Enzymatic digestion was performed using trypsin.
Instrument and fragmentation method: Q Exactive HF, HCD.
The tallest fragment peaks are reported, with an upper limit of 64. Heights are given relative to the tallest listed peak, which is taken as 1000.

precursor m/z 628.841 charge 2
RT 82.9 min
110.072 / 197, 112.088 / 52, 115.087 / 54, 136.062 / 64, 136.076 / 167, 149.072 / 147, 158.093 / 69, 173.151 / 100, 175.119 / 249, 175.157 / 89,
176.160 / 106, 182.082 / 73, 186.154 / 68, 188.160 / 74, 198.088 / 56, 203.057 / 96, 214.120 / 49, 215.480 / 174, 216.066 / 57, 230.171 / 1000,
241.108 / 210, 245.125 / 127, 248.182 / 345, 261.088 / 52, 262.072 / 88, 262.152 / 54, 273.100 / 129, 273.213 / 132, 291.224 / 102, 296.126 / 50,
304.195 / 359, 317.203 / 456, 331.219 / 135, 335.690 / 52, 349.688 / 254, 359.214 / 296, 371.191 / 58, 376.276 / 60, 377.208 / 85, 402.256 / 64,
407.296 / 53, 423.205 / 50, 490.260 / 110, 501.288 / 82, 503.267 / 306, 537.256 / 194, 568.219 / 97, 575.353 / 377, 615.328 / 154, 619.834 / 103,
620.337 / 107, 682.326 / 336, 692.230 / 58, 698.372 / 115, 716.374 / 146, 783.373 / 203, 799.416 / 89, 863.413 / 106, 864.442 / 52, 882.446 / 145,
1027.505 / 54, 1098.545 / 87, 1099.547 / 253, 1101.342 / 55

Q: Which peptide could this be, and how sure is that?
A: [TMT6plex]-SSYDTVISR 99%

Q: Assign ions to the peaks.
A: y1 (175.12), y2 (262.15), y5 (575.35), b1 (317.20), b4 (682.33), b5 (783.37), b6 (882.45), y1-NH3 (158.09), y2-NH3 (245.13), prec-H2O^2 (619.83), imm(R-NH3) (112.09), imm(Y) (136.08), tag ion (230.17), prec-H2O^2 iso1 (620.34)

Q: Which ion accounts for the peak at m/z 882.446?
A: That peak, m/z 882.446, is b6: the first 6 residues (SSYDTV), charge 1+.